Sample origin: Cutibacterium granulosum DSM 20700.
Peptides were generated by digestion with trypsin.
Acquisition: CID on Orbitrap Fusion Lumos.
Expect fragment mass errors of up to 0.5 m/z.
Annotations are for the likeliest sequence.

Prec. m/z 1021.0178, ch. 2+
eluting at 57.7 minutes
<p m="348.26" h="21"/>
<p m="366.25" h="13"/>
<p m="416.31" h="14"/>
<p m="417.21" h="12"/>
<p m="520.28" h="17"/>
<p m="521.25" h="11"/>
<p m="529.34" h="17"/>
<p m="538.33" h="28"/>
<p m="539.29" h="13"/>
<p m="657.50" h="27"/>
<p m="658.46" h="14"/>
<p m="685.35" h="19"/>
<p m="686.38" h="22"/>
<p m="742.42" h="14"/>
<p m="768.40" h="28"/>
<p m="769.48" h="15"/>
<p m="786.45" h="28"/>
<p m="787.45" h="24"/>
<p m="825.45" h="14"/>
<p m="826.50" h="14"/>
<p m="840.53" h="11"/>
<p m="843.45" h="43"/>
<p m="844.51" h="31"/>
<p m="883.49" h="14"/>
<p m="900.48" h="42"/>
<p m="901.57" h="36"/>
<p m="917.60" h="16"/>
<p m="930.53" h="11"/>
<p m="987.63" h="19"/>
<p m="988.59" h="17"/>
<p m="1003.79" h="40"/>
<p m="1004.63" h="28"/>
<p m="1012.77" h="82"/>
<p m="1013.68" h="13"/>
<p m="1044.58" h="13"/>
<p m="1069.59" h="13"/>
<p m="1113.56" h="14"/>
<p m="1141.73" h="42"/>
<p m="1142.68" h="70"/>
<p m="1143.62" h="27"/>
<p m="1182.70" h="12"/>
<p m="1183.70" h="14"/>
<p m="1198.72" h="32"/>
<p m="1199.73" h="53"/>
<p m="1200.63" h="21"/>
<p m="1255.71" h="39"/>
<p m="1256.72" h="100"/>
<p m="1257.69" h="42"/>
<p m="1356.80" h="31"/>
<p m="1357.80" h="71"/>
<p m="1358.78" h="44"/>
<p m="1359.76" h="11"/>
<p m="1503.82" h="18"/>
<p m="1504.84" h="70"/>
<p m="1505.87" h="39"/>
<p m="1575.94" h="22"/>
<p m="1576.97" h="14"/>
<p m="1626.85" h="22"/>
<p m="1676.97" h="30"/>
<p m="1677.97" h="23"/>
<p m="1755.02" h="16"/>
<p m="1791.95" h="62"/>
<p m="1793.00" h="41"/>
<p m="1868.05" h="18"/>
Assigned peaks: 348.26 (b3-H2O); 366.25 (b3); 416.31 (y3); 520.28 (b5-H2O); 529.34 (y4); 538.33 (b5); 539.29 (b5+i); 657.50 (y5); 658.46 (y5+i); 685.35 (b6); 768.40 (b7-H2O); 769.48 (b7-H2O+i); 786.45 (b7); 825.45 (b8-H2O); 826.50 (y6-NH3); 843.45 (b8 or y6); 900.48 (b9); 930.53 (y7); 987.63 (y8); 1044.58 (y9); 1141.73 (y10); 1198.72 (y11); 1255.71 (y12); 1356.80 (y13); 1503.82 (y14)
Leading candidate: HLDTAFTGGPGGSWQIQLR
Conf.: 99%
Other possibilities: none in contention
Modified residues: none
Elemental formula: C91H137N27O27
Calculated mass: 2040.0177 Da
Error: +1.6 ppm
Backbone bonds with an ion: 12 of 18
Measured neutral mass: 2040.021 Da